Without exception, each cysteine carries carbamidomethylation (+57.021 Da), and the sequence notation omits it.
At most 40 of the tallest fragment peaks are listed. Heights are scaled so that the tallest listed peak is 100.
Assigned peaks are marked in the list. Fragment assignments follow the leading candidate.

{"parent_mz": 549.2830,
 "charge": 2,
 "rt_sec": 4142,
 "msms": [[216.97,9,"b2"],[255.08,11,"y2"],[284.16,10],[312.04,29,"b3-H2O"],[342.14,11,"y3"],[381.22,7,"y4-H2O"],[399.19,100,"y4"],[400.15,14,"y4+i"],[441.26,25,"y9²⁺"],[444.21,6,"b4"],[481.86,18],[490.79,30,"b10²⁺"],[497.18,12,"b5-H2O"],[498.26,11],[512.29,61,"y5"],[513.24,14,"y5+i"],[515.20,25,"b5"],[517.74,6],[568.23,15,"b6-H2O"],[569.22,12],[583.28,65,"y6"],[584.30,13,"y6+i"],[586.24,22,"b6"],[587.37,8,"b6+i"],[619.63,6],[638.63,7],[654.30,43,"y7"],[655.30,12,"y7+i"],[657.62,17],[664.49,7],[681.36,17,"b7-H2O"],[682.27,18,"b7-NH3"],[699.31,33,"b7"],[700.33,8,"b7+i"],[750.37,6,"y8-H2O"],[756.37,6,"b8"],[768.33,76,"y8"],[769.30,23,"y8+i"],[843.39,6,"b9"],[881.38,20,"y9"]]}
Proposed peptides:
1) DTINAAIGSHV | almost certain, 99%
Mods: none
Molecular formula: C46H76N14O17
Theoretical neutral mass: 1096.5513 Da
Matched intensity: 89%
Bonds covered: 9 of 10
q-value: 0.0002
Protein: Probable acid phosphatase SPBC4.06 (SPBC4.06, Q9USS6)
Protein positions: 248-258
Taxon: Schizosaccharomyces pombe

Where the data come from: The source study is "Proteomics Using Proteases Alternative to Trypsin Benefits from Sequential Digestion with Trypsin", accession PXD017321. Sample organism: Schizosaccharomyces pombe OY26. Experimental condition: strain: oy26; material: whole cell lysate; extract: in-gel digest with AspN. Protease used: Asp-N. Acquisition: CID on LTQ Orbitrap Elite. Fragment tolerance: 0.5 m/z.